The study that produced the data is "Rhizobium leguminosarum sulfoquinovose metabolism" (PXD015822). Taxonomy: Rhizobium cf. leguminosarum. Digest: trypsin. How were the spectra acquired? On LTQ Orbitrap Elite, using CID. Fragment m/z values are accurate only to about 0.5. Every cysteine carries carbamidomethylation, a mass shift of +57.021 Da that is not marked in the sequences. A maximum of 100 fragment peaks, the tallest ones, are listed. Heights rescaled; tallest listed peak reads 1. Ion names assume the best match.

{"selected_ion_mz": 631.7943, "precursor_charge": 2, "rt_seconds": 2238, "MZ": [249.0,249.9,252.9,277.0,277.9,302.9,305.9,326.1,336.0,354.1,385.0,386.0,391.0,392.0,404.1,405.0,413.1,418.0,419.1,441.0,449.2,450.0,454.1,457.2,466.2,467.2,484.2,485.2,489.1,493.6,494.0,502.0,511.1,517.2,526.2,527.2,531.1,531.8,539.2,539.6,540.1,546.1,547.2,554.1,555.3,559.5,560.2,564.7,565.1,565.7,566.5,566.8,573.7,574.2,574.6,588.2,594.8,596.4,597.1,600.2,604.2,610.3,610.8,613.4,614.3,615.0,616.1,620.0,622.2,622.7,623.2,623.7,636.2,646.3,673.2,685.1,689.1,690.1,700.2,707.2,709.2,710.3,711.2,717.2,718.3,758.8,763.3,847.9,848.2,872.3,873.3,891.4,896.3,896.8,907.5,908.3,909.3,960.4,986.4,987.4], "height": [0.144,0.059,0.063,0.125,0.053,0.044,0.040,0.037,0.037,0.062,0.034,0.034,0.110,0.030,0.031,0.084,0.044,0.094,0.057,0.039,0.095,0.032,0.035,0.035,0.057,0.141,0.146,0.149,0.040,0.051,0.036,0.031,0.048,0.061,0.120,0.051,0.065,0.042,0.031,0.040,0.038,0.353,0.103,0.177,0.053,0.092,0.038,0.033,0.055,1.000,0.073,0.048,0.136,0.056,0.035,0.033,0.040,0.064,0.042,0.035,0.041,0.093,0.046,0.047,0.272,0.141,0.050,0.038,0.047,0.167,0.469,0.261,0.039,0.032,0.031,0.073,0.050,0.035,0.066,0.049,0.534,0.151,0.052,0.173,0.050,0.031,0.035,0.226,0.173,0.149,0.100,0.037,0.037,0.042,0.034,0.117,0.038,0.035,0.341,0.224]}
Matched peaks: 418.0: y4; 489.1: y5; 546.1: y6; 709.2: y7; 872.3: y8; 986.4: y9; 277.0: b2; 391.0: b3; 554.1: b4; 717.2: b5; 700.2: b5-NH3; 249.0: a2; 526.2: a4; 622.7: parent-H2O++; 392.0: b3 M+1; 547.2: y6 M+1; 710.3: y7 M+1; 718.3: b5 M+1; 873.3: y8 M+1; 987.4: y9 M+1
Proposed peptide: YLNYYGADAGR
ID confidence: firm
Mods: none; Error: +1.0 ppm; Share of listed intensity explained: 34%; Bond coverage: 6 of 10; Precursor neutral mass: 1261.574 Da